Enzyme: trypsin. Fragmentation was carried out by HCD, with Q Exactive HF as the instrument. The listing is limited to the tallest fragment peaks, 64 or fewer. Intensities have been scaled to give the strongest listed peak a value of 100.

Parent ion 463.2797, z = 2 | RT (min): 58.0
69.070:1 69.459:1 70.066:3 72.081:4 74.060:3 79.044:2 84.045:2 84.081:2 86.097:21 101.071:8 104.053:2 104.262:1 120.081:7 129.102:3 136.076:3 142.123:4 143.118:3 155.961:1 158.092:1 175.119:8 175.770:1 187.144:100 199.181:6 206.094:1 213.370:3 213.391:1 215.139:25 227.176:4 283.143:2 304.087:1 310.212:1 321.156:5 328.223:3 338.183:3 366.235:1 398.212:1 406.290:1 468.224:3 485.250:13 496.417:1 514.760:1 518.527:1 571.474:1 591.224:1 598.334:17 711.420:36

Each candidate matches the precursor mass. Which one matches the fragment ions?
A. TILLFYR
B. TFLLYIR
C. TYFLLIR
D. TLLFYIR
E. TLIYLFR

(A)
Per candidate, the matched b and y ions number 7 for A, 1 for B, 1 for C, 5 for D and 5 for E.

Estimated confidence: 99%
Annotated peaks: 74.06 -> a_1, 86.10 -> imm(L/I), 120.08 -> imm(F), 136.08 -> imm(Y), 158.09 -> y_1-NH3, 175.12 -> y_1, 187.14 -> a_2, 199.18 -> int IL-CO, 215.14 -> b_2, 227.18 -> int IL, 310.21 -> b_3-H2O, 321.16 -> y_2-NH3, 328.22 -> b_3, 338.18 -> y_2, 468.22 -> y_3-NH3, 485.25 -> y_3, 598.33 -> y_4, 711.42 -> y_5